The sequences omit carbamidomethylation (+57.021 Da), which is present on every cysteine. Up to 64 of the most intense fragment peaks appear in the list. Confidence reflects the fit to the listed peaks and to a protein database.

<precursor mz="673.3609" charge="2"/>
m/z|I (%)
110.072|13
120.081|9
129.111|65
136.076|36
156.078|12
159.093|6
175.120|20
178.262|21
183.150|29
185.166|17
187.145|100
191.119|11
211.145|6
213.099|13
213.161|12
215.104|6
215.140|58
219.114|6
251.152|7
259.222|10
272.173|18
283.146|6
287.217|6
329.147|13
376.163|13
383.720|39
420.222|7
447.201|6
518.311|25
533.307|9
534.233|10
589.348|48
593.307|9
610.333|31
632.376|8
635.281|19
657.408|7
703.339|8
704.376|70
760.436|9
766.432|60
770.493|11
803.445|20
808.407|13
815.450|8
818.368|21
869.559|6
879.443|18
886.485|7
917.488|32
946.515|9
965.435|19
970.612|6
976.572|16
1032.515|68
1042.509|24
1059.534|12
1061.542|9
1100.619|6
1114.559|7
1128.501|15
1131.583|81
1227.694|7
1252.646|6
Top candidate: TIVDNVDAPFVR
Probability correct: 99%
Elemental formula: C60H96N16O19
Theoretical neutral mass: 1344.7038 Da
Explained intensity: 45%
Bond coverage: 8 of 11
Source protein: Autoinducer transcriptional regulator protein (cinRa, Q2K2Q3)
Ions assigned:
  187.145 a2
  1131.583 y10
  704.376 y6
  1032.515 y9
  215.140 b2
  589.348 y5
  917.488 y8
  518.311 y4
  803.445 y7
  175.120 y1
  185.166 int(IV-28)
  329.147 int(VDN)
  213.161 int(IV)
  120.081 imm. F
  1114.559 y10-17
  215.104 int(VD)
Probable second peptide in the scan: AFYFDVQDADR, charge 2, m/z 673.81; its peaks: b2 219.114, y6 703.339, y7 818.368, y8 965.435, y9 1128.501

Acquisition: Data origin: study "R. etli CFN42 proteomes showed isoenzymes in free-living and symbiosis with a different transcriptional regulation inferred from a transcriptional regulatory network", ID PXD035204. The sample was obtained from Rhizobium etli CFN 42. Sample conditions: strain: CFN42; material: bacteroids from root nodules; setting: symbiosis with Phaseolus vulgaris; time: 18 days post-inoculation. The protease used was trypsin. MS2 spectra: HCD, acquired on LTQ.